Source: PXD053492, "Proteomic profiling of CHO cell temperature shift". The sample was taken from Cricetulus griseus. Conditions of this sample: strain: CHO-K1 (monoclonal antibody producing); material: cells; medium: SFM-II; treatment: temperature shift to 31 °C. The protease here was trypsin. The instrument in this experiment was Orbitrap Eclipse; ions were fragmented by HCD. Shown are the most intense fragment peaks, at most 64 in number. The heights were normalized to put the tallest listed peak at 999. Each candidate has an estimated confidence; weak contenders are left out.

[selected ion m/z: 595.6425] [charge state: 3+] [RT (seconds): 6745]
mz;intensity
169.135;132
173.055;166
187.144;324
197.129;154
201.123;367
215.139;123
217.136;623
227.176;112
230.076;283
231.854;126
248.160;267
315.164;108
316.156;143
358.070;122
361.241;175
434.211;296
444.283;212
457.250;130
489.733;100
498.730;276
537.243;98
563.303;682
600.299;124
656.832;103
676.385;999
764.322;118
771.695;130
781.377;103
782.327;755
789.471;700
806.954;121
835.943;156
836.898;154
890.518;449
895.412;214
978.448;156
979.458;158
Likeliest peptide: N[Deamidated]GGLGHMNITLLSDLTK (confidence 85%)
Chemical formula: C76H129N21O26S
Monoisotopic mass: 1783.9138 Da
Matched intensity: 72%
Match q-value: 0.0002
Species: Cricetulus griseus
Neutral mass: 1783.906 Da
Residues the ladder does not order: N1-G2, L4-H6, M7-N8, S13-D14, T16-K17
Peak labels: y2 +TK (248.160); y3 +L (361.241); y5 +SD (563.303); y6 +L (676.385); y7 +L (789.471); y8 +T (890.518); y15++ (806.954); b2 +N[Deamidated]G (173.055); b3 +G (230.076); b6 +LGH (537.243); b8 +MN (782.327); b9 +I (895.412); b10++ +T (498.730); b8-H2O (764.322); b10-H2O (978.448); b10-H2O++ (489.733); internal IT-CO (187.144); internal IT-H2O (197.129); internal LS (201.123); internal IT (215.139); internal LL (227.176); b10-H2O isotope (979.458)